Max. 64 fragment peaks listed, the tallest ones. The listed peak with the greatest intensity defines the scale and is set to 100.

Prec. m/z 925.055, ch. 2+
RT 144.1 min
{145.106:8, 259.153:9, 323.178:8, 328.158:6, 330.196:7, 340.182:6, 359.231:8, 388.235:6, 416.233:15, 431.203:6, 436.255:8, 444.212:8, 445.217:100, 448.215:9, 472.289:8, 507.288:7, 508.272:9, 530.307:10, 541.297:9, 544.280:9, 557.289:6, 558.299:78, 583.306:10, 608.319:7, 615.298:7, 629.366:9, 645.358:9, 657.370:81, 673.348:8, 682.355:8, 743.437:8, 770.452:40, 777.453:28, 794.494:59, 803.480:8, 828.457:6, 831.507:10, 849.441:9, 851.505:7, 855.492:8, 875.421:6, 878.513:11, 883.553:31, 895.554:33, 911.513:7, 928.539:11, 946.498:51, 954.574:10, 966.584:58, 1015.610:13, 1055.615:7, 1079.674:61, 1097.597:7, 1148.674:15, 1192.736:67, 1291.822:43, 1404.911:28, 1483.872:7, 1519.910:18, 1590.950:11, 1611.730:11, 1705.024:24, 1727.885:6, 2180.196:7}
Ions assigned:
794.49,y7
966.58,y9 +AT
1079.67,y10 +L
1192.74,y11 +L
1291.82,y12 +V
1404.91,y13 +L
1519.91,y14 +D
1590.95,y15 +A
259.15,b1 +(itraq4)-N
445.22,b3 +AD
558.30,b4 +L
657.37,b5 +V
770.45,b6 +L
883.55,b7 +L
954.57,b8 +A
1055.62,b9 +T
777.45,y7-NH3
878.51,y8-NH3
530.31,a4
436.26,internal PPQI
ID: (itraq4)-NADLVLLATPPQIALR, probability 99%
PTMs: an iTRAQ 4-plex tag on the N-terminus
Molecular formula: C81[13C]3H145N22[15N]O23
Protein match: Prephenate dehydrogenase/arogenate dehydrogenase family protein (DN052_02475, A0A2W1KHQ2)
Location: 68-83
Species: Acidithiobacillus ferrooxidans
Measured neutral mass: 1848.095 Da

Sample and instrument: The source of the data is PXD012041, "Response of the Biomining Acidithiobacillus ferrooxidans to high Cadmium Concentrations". The sample analysed here came from Acidithiobacillus ferrooxidans ATCC 53993. Recorded for this sample: strain: ATCC 53993; material: cells; itraq mix: control (114), adapted to 100 mM CdSO4 (115), 60 min shock in 75 mM CdSO4 (116). The proteins underwent trypsin digestion. Instrument for these spectra: TripleTOF 5600.